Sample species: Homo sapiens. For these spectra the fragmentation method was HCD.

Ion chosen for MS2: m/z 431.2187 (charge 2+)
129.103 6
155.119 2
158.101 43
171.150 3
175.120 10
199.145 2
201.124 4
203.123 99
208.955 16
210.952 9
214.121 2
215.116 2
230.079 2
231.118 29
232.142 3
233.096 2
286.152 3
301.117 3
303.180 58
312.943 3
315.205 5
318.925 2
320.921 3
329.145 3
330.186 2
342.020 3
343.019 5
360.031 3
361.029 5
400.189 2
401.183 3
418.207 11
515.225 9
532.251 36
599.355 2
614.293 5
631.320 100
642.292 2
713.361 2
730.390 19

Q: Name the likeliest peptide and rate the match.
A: MVVNDAGR, 0.99

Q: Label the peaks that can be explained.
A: [(171.15, "VV-CO internal"), (175.12, "y1"), (199.15, "VV internal"), (203.12, "a2"), (214.12, "VN internal"), (215.12, "y2-NH3"), (230.08, "ND internal"), (231.12, "b2"), (232.14, "y2"), (286.15, "y3-NH3"), (301.12, "NDA internal"), (303.18, "y3"), (329.15, "VND internal"), (330.19, "b3"), (400.19, "VNDA internal"), (401.18, "y4-NH3"), (418.21, "y4"), (515.23, "y5-NH3"), (532.25, "y5"), (614.29, "y6-NH3"), (631.32, "y6"), (713.36, "y7-NH3"), (730.39, "y7")]

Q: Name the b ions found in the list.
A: b2 and b3.

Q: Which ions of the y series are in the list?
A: y1, y2, y3, y4, y5, y6 and y7.

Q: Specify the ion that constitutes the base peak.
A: The peak at m/z 631.320 is the ion y6, which here means the last 6 residues (VNDAGR), charge 1+.